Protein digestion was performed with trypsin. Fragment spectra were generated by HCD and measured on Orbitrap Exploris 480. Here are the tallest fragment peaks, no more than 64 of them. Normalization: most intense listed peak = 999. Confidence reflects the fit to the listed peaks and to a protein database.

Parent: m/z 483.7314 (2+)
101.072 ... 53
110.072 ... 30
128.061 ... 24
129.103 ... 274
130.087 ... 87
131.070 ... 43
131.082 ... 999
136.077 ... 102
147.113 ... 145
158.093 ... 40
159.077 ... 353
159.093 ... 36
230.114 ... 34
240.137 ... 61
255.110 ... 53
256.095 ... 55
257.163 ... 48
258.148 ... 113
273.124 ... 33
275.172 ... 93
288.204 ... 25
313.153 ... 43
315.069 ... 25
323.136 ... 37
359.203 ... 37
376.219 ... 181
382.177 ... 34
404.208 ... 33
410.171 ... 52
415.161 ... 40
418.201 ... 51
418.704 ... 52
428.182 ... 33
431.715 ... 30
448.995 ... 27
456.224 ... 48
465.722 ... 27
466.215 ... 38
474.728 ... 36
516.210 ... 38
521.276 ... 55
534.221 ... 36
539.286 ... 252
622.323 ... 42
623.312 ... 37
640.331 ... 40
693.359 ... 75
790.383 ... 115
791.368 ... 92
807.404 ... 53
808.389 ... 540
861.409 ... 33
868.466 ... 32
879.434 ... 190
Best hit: SAN[-17.0265]ATYTQK, fair, 75%; alternatively something else, speculative, 25%
Observed mass: 965.448 Da
Peak assignments: 131.082 [a2+], 808.389 [y7+], 159.077 [b2+], 129.103 [y1-H2O+], 539.286 [y4+], 879.434 [y8+], 376.219 [y3+], 147.113 [y1+], 790.383 [y7-H2O+], 258.148 [y2-NH3+], 136.077 [immonium Y], 275.172 [y2+], 791.368 [y7-NH3+], 130.087 [y1-NH3+], 693.359 [y6-H2O+], 521.276 [y4-H2O+], 256.095 [b3+], 101.072 [immonium Q], 410.171 [b5-H2O+], 257.163 [y2-H2O+], 622.323 [y5-H2O+], 640.331 [y5+], 623.312 [y5-NH3+], 474.728 [precursor-H2O++], 230.114 [internal-TQ], 861.409 [y8-H2O+], 428.182 [b5+]